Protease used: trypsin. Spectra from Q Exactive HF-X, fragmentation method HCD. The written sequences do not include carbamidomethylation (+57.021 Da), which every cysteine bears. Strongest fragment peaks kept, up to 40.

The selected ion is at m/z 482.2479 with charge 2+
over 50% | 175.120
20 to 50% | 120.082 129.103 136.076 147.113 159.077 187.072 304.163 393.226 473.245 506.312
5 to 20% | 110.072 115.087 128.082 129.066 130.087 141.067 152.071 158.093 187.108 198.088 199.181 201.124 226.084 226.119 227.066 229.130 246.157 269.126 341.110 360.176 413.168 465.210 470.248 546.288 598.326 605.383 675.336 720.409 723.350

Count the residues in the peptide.
8 amino acid residues.

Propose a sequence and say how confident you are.
1. QDDVLFAR [fairly high, 90%]

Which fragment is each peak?
175.120 -> y1, 506.312 -> y4, 393.226 -> y3, 120.082 -> Imm-F, 473.245 -> prec-H2O^2+, 158.093 -> y1-NH3, 720.409 -> y6, 605.383 -> y5, 226.084 -> b2-H2O, 246.157 -> y2, 227.066 -> b2-NH3, 341.110 -> b3-H2O, 229.130 -> y2-NH3

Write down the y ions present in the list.
y1, y2, y3, y4, y5 and y6.

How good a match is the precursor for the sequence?
m/z (calc) = 482.2483; error = -0.9 ppm.